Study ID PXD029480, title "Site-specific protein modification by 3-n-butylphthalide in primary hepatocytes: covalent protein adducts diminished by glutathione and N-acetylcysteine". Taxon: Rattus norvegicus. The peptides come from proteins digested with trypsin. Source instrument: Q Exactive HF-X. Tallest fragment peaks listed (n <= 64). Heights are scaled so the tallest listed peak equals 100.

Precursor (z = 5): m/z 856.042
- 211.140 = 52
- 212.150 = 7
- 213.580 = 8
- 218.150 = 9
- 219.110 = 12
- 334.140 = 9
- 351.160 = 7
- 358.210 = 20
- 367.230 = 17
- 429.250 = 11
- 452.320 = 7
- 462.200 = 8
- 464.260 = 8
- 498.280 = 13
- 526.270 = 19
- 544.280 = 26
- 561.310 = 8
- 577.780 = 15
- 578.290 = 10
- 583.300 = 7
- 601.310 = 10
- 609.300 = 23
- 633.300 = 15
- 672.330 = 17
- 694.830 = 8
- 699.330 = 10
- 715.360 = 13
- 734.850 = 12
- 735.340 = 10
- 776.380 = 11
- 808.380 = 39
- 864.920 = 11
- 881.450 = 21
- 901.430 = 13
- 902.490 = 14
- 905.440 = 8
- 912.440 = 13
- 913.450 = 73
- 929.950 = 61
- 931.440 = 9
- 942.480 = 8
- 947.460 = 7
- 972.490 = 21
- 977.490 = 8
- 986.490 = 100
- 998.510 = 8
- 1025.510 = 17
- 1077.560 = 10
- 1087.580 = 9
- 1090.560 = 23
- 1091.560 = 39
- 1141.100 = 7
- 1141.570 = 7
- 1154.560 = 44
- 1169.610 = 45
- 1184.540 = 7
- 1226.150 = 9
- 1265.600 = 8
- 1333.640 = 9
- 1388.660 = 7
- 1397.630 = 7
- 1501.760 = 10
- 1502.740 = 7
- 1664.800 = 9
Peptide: AFVAHGGTNGIYEAIYHGIPIVGIPLFADQPDNINHM[Oxidation]VAK
Certainty: secure, 99%
Mods: oxidation on M37 | Matched intensity: 77% | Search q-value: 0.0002 | From protein: UDP-glucuronosyltransferase 2B1 (Ugt2b1, P09875) | Position in protein: 371-410 | Protein's organism: Rattus norvegicus | Residues whose order the peaks leave open: A1-F2, V3-H5, G7-G10, Y12-A14, P20-I21, D29-Q30, P31-D32, N33-I34, M37-V38, A39-K40
Fragment matches: [(218.150, "y2"), (219.110, "b2"), (334.140, "internal FAD"), (358.210, "internal PLF"), (429.250, "internal PLFA"), (462.200, "internal FADQ"), (464.260, "y4"), (498.280, "a5"), (526.270, "b5"), (544.280, "internal PLFAD"), (577.780, "y10^2"), (583.300, "b6"), (601.310, "y5"), (609.300, "y16^3"), (633.300, "y11-NH3^2"), (694.830, "b14^2"), (699.330, "y12^2"), (715.360, "y6"), (734.850, "y13^2"), (776.380, "y14-CH4SO^2"), (808.380, "y14^2"), (864.920, "y15^2"), (881.450, "y16-CH4SO^2"), (901.430, "b17^2"), (912.440, "b10"), (913.450, "y16^2"), (929.950, "b18^2"), (942.480, "y8"), (977.490, "b19-H2O^2"), (986.490, "b19^2"), (998.510, "y18^2"), (1025.510, "b11"), (1090.560, "y10-CH4SO"), (1091.560, "b21^2"), (1141.100, "b22^2"), (1154.560, "y10"), (1169.610, "b23^2"), (1226.150, "b24^2"), (1265.600, "y11-NH3"), (1388.660, "b14"), (1397.630, "y12"), (1501.760, "b15"), (1664.800, "b16")]